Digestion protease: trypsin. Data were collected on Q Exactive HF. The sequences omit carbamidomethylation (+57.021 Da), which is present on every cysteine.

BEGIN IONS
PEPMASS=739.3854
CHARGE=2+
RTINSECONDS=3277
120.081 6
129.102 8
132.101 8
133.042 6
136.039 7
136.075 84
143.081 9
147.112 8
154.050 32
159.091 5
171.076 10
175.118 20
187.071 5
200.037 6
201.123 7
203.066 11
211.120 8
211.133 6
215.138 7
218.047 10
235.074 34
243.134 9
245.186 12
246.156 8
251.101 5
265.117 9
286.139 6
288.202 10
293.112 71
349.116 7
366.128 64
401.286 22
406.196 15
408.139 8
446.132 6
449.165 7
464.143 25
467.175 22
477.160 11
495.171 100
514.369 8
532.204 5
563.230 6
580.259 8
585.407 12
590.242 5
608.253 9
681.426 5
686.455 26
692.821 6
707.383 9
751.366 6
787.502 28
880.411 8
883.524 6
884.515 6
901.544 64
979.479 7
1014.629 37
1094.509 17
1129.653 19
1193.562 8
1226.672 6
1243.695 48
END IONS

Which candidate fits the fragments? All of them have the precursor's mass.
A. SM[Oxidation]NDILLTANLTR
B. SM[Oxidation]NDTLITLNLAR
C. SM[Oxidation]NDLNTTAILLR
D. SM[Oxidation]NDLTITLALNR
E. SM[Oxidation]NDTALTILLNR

C, namely SM[Oxidation]NDLNTTAILLR. Matched b and y ions: 8 for A, 8 for B, 14 for C, 8 for D and 7 for E.

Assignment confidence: almost certain
What each peak is: 171.08 (b2-CH4SO), 175.12 (y1), 235.07 (b2), 288.20 (y2), 349.12 (b3), 401.29 (y3), 446.13 (b4-H2O), 464.14 (b4), 514.37 (y4), 585.41 (y5), 686.46 (y6), 707.38 (prec-CH4SO^2+), 787.50 (y7), 884.52 (y8-NH3), 901.54 (y8), 1014.63 (y9), 1129.65 (y10), 1226.67 (y11-NH3), 1243.70 (y11)